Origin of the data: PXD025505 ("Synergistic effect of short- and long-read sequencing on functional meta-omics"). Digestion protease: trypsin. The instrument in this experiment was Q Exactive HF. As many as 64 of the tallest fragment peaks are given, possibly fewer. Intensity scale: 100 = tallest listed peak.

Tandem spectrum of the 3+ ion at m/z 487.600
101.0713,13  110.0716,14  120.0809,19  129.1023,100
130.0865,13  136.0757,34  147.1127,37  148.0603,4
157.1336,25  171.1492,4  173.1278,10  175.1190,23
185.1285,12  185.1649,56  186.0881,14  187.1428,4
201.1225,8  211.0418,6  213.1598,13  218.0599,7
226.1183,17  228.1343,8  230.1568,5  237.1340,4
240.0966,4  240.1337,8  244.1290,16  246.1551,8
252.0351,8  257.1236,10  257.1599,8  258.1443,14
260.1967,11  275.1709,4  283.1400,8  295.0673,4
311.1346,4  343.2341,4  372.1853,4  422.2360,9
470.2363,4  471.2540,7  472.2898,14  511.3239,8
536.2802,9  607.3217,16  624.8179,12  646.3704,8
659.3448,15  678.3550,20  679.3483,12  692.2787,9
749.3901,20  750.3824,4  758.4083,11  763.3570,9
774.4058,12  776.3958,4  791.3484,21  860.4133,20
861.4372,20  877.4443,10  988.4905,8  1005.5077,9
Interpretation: LVDKQQAAANFQK
Probability correct: 50%
Not ruled out: IVDKQQAAANFQK - 50%
I/L variants: identical fragment masses.
Fragment assignments (top candidate): immonium Q 101.0713, immonium F 120.0809, y1-H2O 129.1023, y1-NH3 130.0865, y1 147.1127, a2 185.1649, b2 213.1598, internal AAN 257.1236, y2-H2O 257.1599, y2-NH3 258.1443, y2 275.1709, internal DKQ 372.1853, y3 422.2360, internal VDKQ 471.2540, y4 536.2802, y5 607.3217, y11++ 624.8179, y6 678.3550, y7 749.3901, y8-NH3 860.4133, y8 877.4443, y9-NH3 988.4905, y9 1005.5077